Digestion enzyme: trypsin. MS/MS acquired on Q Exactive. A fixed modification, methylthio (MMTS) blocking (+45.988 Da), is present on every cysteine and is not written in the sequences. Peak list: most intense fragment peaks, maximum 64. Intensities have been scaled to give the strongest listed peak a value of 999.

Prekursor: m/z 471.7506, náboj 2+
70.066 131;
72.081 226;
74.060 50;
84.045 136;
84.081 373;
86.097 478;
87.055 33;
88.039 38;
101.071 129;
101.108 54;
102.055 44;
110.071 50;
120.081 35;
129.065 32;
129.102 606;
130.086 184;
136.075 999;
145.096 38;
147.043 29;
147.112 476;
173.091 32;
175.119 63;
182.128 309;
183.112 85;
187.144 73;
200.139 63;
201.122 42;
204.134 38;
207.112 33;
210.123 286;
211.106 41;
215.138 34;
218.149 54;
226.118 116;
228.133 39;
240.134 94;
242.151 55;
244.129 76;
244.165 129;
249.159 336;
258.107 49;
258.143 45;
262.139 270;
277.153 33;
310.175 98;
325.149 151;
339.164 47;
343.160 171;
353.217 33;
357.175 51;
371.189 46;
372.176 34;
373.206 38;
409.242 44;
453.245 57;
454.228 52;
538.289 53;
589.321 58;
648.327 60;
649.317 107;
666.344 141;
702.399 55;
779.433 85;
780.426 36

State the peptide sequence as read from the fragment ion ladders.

At charge 2+, a precursor m/z of 471.7506 gives a neutral mass of 941.487 Da.

With water plus a proton (19.018) as the starting point, the y ladder from the C-terminus reads:
y1 147.112: +128.094 = K
y2 310.175: +163.063 = Y
y3 409.242: +99.067 = V
y4 538.289: +129.047 = E
y5 666.344: +128.055 = Q
y6 779.433: +113.089 = L/I
From the final y ion to the whole peptide (MH+): 163.06 = Y

matched_peptide = YLQEVYK; calculated_mass = 941.486 Da. The steps do not tell L from I, so the letters chosen there are not shown by the ladders.

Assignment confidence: 99%
Marked peaks: 72.08 = imm V, 84.05 = imm E-H2O, 84.08 = imm K-NH3, 86.10 = imm L/I, 101.07 = imm Q, 101.11 = imm K, 102.06 = imm E, 129.10 = y1-H2O, 130.09 = y1-NH3, 136.08 = imm Y, 147.11 = y1, 242.15 = internal LQ, 249.16 = a2, 258.11 = internal QE, 277.15 = b2, 310.18 = y2, 339.16 = internal QEV-H2O, 357.18 = internal QEV, 371.19 = internal LQE, 409.24 = y3, 538.29 = y4, 648.33 = y5-H2O, 649.32 = y5-NH3, 666.34 = y5, 779.43 = y6